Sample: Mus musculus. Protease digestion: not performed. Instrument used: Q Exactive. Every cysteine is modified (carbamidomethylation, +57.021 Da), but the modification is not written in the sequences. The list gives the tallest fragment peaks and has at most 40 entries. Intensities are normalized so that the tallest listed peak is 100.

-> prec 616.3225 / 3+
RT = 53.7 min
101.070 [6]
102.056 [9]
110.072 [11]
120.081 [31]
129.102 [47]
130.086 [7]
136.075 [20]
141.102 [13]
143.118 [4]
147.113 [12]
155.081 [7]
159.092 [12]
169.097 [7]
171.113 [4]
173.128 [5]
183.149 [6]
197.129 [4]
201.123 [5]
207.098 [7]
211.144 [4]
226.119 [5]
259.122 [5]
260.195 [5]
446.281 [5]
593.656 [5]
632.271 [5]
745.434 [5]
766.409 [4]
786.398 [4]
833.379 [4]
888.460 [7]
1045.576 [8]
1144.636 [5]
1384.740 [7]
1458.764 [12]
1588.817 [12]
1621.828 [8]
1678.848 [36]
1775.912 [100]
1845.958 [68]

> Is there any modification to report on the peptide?
Negative.

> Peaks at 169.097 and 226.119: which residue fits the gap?
It works out to 57.022, which fits glycine (G) (residue mass 57.021).

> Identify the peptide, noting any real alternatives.
APGYNAEVGDKWIWLK
Assignment confidence: confident

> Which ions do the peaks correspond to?
m/z 1775.912: y15
m/z 129.102: y1-18
m/z 1678.848: y14
m/z 136.075: immonium Y
m/z 141.102: a2
m/z 159.092: immonium W
m/z 1458.764: y12
m/z 147.113: y1
m/z 102.056: immonium E
m/z 1621.828: y13
m/z 1045.576: y8
m/z 130.086: y1-17
m/z 155.081: internal PG
m/z 169.097: b2
m/z 888.460: y15^2
m/z 446.281: y3
m/z 226.119: b3
m/z 1144.636: y9
m/z 260.195: y2
m/z 745.434: y5

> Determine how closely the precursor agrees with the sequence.
The m/z should be 616.3211 in theory, so the error is +2.3 ppm.

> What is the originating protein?
NADH dehydrogenase [ubiquinone] 1 alpha subcomplex subunit 10, mitochondrial (Ndufa10, Q99LC3), residues 340 to 355.

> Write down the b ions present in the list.
b2 and b3.

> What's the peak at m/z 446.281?
It is y3 at m/z 446.281: the last 3 residues (WLK), charge 1+.